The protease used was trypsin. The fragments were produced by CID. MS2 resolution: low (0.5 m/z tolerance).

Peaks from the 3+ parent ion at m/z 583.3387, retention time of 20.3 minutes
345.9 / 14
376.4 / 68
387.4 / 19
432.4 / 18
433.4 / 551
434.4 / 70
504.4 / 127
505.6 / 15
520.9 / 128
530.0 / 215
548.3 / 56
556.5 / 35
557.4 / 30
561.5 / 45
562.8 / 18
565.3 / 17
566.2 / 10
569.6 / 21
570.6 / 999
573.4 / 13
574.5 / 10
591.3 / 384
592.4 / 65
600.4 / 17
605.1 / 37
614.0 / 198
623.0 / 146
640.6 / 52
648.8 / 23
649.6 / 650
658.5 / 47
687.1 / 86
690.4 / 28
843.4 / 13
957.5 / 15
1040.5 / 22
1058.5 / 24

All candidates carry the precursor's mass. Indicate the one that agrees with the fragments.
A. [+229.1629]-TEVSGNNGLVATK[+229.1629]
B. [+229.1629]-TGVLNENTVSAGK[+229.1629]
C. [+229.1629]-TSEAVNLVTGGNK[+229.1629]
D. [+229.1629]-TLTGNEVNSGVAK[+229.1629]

Option B.

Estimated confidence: 0.99
Ion assignments: y1+ at 376.4, y2+ at 433.4, y2+ isotope at 434.4, y3+ at 504.4, y3+ isotope at 505.6, b8-H2O++ at 520.9, b8++ at 530.0, b9-H2O++ at 570.6, y4+ at 591.3, y4+ isotope at 592.4, b10-H2O++ at 614.0, b10++ at 623.0, b11-H2O++ at 649.6, b11++ at 658.5, b12++ at 687.1, y5+ at 690.4, b8-H2O+ at 1040.5, b8+ at 1058.5